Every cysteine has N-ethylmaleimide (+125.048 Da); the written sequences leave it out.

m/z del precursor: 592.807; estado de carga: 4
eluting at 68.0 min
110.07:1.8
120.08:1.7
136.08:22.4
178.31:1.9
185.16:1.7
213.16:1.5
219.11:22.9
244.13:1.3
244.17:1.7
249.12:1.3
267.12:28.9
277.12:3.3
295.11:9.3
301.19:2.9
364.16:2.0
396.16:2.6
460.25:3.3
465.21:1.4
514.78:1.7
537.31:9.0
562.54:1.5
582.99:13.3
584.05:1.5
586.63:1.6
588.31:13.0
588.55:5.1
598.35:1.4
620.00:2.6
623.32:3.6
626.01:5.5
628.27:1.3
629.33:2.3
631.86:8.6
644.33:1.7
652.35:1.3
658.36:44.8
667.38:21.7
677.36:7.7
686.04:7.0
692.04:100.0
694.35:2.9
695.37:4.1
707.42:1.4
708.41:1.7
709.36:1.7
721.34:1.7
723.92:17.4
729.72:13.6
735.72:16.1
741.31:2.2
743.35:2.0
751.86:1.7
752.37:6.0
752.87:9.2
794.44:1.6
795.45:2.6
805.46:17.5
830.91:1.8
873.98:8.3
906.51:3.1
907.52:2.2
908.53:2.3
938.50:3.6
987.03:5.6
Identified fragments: 110.07 is imm(H), 120.08 is imm(F), 136.08 is imm(Y), 244.17 is y2, 267.12 is a2, 295.11 is b2, 301.19 is y3, 364.16 is PEH internal, 396.16 is b3, 465.21 is TPEH internal, 582.99 is y16^3+, 588.31 is prec-18^4+, 588.55 is prec-17^4+, 598.35 is y6, 626.01 is y17^3+, 631.86 is y12^2+, 658.36 is y18^3+, 667.38 is y13^2+, 692.04 is y19^3+, 695.37 is y7-17, 723.92 is y14^2+, 805.46 is y15^2+, 873.98 is y16^2+, 906.51 is y9, 938.50 is y17^2+, 987.03 is y18^2+
Top hit: FM(+15.99)TPEHYLASLRPPNPSLGPK
Probability: 55%
Also possible: YMTPEHYLASLRPPNPSLGPK, probability 30%
Another sequence also explains some of the peaks.
Neutral mass: 2367.199 Da

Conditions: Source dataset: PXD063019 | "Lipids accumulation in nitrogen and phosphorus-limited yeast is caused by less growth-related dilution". Organisms in this study: Yarrowia lipolytica and Rhodotorula toruloides. Recorded for this sample: strain: IFO0880; material: cells; method: label-free data-dependent acquisition, Orbitrap Fusion Lumos. The digestion used trypsin. Fragmentation was carried out by HCD.